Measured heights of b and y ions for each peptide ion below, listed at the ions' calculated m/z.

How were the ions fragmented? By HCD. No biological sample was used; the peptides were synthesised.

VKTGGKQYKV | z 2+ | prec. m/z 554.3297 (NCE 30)
```text
118.086: 11 y1
228.171: 443 b2
246.181: 96 y2
329.218: 83 b3
409.245: 46 y3
431.743: 38 b8^2
440.748: 97 y8^2
495.790: 396 b9^2
504.795: 674 y9^2
537.303: 64 y4
571.356: 23 b6
699.415: 34 b7
722.420: 39 y6
779.441: 243 y7
862.478: 272 b8
880.489: 1000 y8
```

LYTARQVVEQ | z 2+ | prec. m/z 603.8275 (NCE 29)
```text
147.076: 273 y1
276.119: 235 y2
277.155: 464 b2
367.203: 106 b6^2
375.187: 73 y3
378.202: 93 b3
416.737: 252 b7^2
465.754: 19 y8^2
466.272: 140 b8^2
474.256: 61 y4
530.793: 143 b9^2
605.341: 84 b5
733.399: 150 b6
758.416: 46 y6
829.453: 94 y7
832.468: 651 b7
930.500: 554 y8
931.536: 1000 b8
1060.579: 751 b9
1093.564: 80 y9
```

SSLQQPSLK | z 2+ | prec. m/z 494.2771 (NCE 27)
```text
147.113: 139 y1
175.071: 352 b2
260.197: 56 y2
288.155: 89 b3
347.229: 74 y3
350.703: 124 y6^2
407.245: 482 y7^2
416.214: 137 b4
444.282: 1000 y4
450.761: 87 y8^2
544.273: 80 b5
572.340: 541 y5
641.325: 8 b6
700.399: 947 y6
728.357: 8 b7
813.483: 552 y7
841.441: 17 b8
900.515: 49 y8
```

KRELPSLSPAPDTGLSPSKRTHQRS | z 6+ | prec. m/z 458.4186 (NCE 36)
```text
106.050: 42 y1
262.151: 11 y2
264.138: 6 y4^2
264.169: 10 b4^2
304.515: 7 b8^3
312.695: 26 b5^2
356.211: 114 b6^2
366.204: 220 y9^3
390.210: 16 y3
392.712: 18 y6^2
395.215: 114 y10^3
412.753: 223 b7^2
414.246: 16 b3
432.909: 9 y11^3
451.916: 80 y12^3
456.269: 1000 b8^2
485.599: 135 y13^3
500.276: 210 y8^2
504.795: 153 b9^2
521.623: 15 b15^3
523.941: 96 y14^3
527.268: 23 y4
527.330: 50 b4
540.314: 242 b10^2
548.802: 828 y9^2
550.633: 207 b16^3
556.292: 287 y15^3
592.318: 624 y10^2
624.383: 24 b5
628.316: 49 y5
648.860: 147 y11^2
677.371: 477 y12^2
711.415: 64 b6
727.895: 469 y13^2
785.408: 357 y14^2
824.499: 51 b7
833.935: 16 y15^2
911.531: 40 b8
```

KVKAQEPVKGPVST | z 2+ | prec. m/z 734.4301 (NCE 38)
```text
120.066: 150 y1
207.098: 272 y2
228.171: 747 b2
356.266: 308 b3
403.219: 391 y4
427.303: 142 b4
460.240: 301 y5
533.324: 159 b10^2
555.361: 178 b5
581.851: 73 b11^2
588.335: 1000 y6
620.848: 258 y12^2
631.385: 190 b12^2
670.383: 103 y13^2
674.901: 58 b13^2
684.404: 752 b6
687.404: 66 y7
781.457: 290 b7
784.456: 983 y8
880.525: 403 b8
913.499: 132 y9
1008.620: 264 b9
1041.557: 69 y10
1065.641: 182 b10
1112.595: 292 y11
1240.690: 106 y12
```

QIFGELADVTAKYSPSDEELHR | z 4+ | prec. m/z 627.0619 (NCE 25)
```text
175.119: 199 y1
242.150: 317 b2
312.178: 81 y2
342.177: 90 y5^2
425.262: 88 y3
446.240: 721 b4
491.733: 179 y8^2
535.249: 67 y9^2
544.606: 167 y14^3
554.305: 110 y4
582.948: 141 y15^3
606.627: 533 y16^3
644.322: 1000 y17^3
680.828: 96 y11^2
687.336: 330 y18^3
706.343: 638 y19^3
716.347: 206 y12^2
755.366: 923 y20^3
766.871: 418 y13^2
810.917: 177 b15^2
816.405: 258 y14^2
873.918: 318 y15^2
874.430: 399 b8
909.437: 260 y16^2
```

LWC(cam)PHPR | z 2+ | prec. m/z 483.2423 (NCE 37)
```text
175.119: 211 y1
253.645: 41 y4^2
272.172: 715 y2
300.171: 211 b2
409.231: 142 y3
506.283: 1000 y4
666.314: 881 y5
852.393: 163 y6
```

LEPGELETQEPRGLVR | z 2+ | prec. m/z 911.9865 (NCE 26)
```text
175.119: 52 y1
444.293: 21 y4
526.251: 12 b5
528.301: 45 y9^2
639.335: 13 b6
649.365: 89 y11^2
697.447: 184 y6
768.377: 17 b7
790.923: 1000 y14^2
855.444: 14 y15^2
1055.596: 45 y9
1126.526: 97 b10
```

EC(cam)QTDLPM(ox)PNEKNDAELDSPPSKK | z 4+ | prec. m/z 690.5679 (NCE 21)
```text
147.113: 13 y1
278.676: 10 y5^2
290.081: 126 b2
322.192: 41 y6^2
379.706: 12 y7^2
418.139: 25 b3
436.248: 19 y8^2
459.293: 8 y4
519.187: 20 b4
536.288: 10 y10^2
556.345: 30 y5
590.295: 80 y16^3
634.214: 17 b5
639.307: 31 y17^3
643.377: 41 y6
671.658: 1000 y18^3
709.353: 393 y19^3
747.298: 47 b6
747.695: 500 y20^3
758.404: 43 y7
781.378: 569 y21^3
824.064: 270 y22^3
871.488: 17 y8
884.939: 132 y16^2
944.888: 23 b16^2
958.457: 8 y17^2
991.386: 8 b8
1006.983: 44 y18^2
1063.525: 13 y19^2
```

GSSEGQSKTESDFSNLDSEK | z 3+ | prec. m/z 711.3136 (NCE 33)
```text
145.061: 434 b2
147.113: 305 y1
232.093: 285 b3
276.155: 132 y2
361.135: 96 b4
363.187: 573 y3
418.157: 27 b5
470.225: 78 y8^2
478.214: 543 y4
546.215: 70 b6
591.298: 328 y5
597.249: 74 b12^2
633.247: 28 b7
705.341: 518 y6
750.347: 131 y13^2
761.342: 103 b8
792.373: 1000 y7
793.863: 251 y14^2
857.892: 39 y15^2
862.390: 71 b9
886.403: 498 y16^2
939.442: 433 y8
950.924: 125 y17^2
991.433: 78 b10
994.440: 126 y18^2
1054.469: 203 y9
1141.501: 333 y10
1193.492: 114 b12
1270.543: 154 y11
1371.591: 239 y12
1586.718: 46 y14
```

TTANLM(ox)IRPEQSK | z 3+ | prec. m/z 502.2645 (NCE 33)
```text
147.113: 301 y1
203.103: 369 b2
234.145: 158 y2
362.203: 66 y3
372.704: 50 y6^2
429.246: 70 y7^2
502.763: 378 y8^2
559.305: 213 y9^2
588.299: 118 y5
616.327: 487 y10^2
651.845: 1000 y11^2
702.369: 269 y12^2
744.400: 67 y6
857.484: 356 y7
```

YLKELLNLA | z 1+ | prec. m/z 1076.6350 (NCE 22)
```text
534.292: 71 b4
647.376: 177 b5
672.393: 41 y6
760.460: 366 b6
800.488: 96 y7
874.503: 233 b7
987.587: 1000 b8
```

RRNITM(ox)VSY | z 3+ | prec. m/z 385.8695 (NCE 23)
```text
182.081: 524 y1
269.113: 132 y2
321.196: 62 b5^2
394.713: 414 b6^2
444.248: 497 b7^2
487.764: 1000 b8^2
500.250: 49 y8^2
```

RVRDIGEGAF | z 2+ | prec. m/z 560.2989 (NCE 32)
```text
166.086: 1000 y1
237.123: 211 y2
294.145: 106 y3
320.698: 101 b5^2
349.209: 102 b6^2
412.278: 82 b3
413.730: 783 b7^2
423.187: 61 y4
442.241: 344 b8^2
477.759: 589 b9^2
480.209: 68 y5
527.305: 617 b4
593.293: 530 y6
864.421: 43 y8
963.489: 125 y9
```